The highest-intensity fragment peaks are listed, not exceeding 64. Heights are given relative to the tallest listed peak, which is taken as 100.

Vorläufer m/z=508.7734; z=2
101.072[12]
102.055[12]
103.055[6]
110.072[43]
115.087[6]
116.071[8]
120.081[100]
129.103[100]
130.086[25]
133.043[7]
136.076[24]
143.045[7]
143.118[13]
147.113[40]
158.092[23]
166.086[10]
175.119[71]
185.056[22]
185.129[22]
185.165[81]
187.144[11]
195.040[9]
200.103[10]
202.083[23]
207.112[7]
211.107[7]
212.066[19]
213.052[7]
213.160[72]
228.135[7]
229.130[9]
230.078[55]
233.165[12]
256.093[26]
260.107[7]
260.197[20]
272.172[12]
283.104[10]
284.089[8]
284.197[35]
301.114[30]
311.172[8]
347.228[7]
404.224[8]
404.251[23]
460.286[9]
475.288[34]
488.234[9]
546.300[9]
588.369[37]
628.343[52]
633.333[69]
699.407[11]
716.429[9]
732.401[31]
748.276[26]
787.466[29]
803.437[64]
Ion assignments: 147.113: y1 +K; 260.197: y2 +L; 347.228: y3 +S; 404.251: y4 +G; 475.288: y5 +A; 588.369: y6 +L; 716.429: y7 +Q; 787.466: y8 +A; 230.078: b2 +DN; 301.114: b3 +A; 129.103: y1-H2O; 130.086: y1-NH3; 699.407: y7-NH3; 212.066: b2-H2O; 213.052: b2-NH3; 283.104: b3-H2O; 284.089: b3-NH3; 202.083: a2; 101.072: Imm-Q
Call: DNAQLAGSLK, very high, 99%
Modifications: none
Formula: C42H73N13O16
Calculated monoisotopic mass: 1015.5298 Da
Mass error: +2.4 ppm
Bonds covered: 8 of 9
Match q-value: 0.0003
Precursor neutral mass: 1015.532 Da
Residues the ladder does not order: D1-N2

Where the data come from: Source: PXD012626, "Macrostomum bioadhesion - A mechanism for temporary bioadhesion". Organism(s): Macrostomum lignano. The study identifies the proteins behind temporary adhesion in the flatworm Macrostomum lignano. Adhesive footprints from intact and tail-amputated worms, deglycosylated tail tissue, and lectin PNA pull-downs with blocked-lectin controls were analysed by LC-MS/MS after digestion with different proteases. Sample details: strain: DV1; material: tail tissue; extract: deglycosylated. Digestion protease: trypsin. Instrument: Q Exactive (fragmentation by HCD).